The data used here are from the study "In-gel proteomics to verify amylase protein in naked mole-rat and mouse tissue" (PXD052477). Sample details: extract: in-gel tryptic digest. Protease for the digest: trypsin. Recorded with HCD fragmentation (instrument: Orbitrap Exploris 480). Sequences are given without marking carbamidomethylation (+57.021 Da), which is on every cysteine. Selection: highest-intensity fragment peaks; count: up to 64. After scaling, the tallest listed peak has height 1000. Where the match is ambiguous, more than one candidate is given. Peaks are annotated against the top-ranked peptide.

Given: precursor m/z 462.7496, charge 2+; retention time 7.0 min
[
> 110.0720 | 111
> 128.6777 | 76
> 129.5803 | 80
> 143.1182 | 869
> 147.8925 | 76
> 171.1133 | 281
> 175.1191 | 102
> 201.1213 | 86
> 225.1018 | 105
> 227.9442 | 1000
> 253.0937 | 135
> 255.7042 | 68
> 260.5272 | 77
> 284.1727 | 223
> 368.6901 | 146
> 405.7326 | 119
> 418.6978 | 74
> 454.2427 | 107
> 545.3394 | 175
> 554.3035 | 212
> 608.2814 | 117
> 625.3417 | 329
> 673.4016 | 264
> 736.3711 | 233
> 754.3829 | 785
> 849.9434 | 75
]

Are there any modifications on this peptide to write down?
The answer is no.

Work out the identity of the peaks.
a2: 143.1182
y7: 754.3829
y6: 625.3417
b2: 171.1133
y7-H2O: 736.3711
y2: 284.1727
y5: 554.3035
y7-H2O++: 368.6901
immonium H: 110.0720

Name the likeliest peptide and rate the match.
AVEAAQAHK [firm]

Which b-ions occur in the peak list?
b2.